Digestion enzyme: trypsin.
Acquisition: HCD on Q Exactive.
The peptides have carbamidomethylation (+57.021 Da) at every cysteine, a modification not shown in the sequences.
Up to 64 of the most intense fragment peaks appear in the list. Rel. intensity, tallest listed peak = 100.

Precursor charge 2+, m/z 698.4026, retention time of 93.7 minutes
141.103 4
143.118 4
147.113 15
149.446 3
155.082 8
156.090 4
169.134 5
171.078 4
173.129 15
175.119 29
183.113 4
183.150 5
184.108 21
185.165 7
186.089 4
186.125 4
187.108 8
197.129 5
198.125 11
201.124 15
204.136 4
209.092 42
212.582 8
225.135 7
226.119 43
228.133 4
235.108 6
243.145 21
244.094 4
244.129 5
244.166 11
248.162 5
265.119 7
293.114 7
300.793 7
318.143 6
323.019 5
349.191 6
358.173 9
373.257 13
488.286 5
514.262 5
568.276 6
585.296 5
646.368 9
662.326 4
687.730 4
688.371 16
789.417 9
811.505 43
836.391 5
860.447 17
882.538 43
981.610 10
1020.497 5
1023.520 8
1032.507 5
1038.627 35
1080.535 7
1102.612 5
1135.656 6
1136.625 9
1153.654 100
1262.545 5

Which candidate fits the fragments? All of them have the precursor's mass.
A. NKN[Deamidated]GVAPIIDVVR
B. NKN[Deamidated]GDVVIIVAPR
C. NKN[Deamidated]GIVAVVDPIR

Answer A: NKN[Deamidated]GVAPIIDVVR. b and y ions matched in the spectrum: 12 for A, 6 for B and 6 for C.

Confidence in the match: 99%
What each peak is: 175.119 is y1, 225.135 is b2-H2O, 226.119 is b2-NH3, 228.133 is internal GVA, 243.145 is b2, 244.129 is internal KN[Deamidated], 358.173 is b3, 373.257 is y3, 488.286 is y4, 514.262 is b5, 568.276 is b6-NH3, 585.296 is b6, 811.505 is y7, 882.538 is y8, 981.610 is y9, 1038.627 is y10, 1135.656 is y11-H2O, 1136.625 is y11-NH3, 1153.654 is y11